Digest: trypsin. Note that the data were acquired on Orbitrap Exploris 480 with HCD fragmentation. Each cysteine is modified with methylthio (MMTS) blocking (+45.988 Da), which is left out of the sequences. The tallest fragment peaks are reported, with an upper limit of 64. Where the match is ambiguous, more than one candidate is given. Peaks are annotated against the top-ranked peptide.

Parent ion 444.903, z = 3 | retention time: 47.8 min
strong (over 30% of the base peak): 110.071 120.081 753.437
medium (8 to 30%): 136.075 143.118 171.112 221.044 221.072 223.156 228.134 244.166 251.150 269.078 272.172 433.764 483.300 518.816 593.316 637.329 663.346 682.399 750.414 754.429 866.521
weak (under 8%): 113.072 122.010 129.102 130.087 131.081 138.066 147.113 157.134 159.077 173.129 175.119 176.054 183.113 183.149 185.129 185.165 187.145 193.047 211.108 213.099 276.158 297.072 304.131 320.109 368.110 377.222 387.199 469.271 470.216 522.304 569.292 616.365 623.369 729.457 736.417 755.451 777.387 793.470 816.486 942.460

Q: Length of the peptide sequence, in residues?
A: The peptide has 12 residues.

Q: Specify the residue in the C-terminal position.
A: Residue: lysine (K).

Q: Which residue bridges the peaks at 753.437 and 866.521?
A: gap=113.084; residue=leucine or isoleucine (L/I); residue mass=113.084

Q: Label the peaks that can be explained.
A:
147.113	y1
244.166	y2
682.399	y6
753.437	y7
377.222	y7(2+)
866.521	y8
433.764	y8(2+)
483.300	y9(2+)
518.816	y10(2+)
593.316	y11(2+)
297.072	b2
368.110	b3
129.102	y1-H2O
130.087	y1-NH3
736.417	y7-NH3
269.078	a2
143.118	internal AV-CO
157.134	internal IA-CO
171.112	internal AV
185.129	internal IA
320.109	internal CAV
120.081	imm(F)

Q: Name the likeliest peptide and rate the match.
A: FCAVIAGRPQPK
Est. probability: 99%
Could also be: n/a

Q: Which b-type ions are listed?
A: b2 and b3.

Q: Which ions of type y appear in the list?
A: y1, y2, y6, y7, y8, y9, y10 and y11.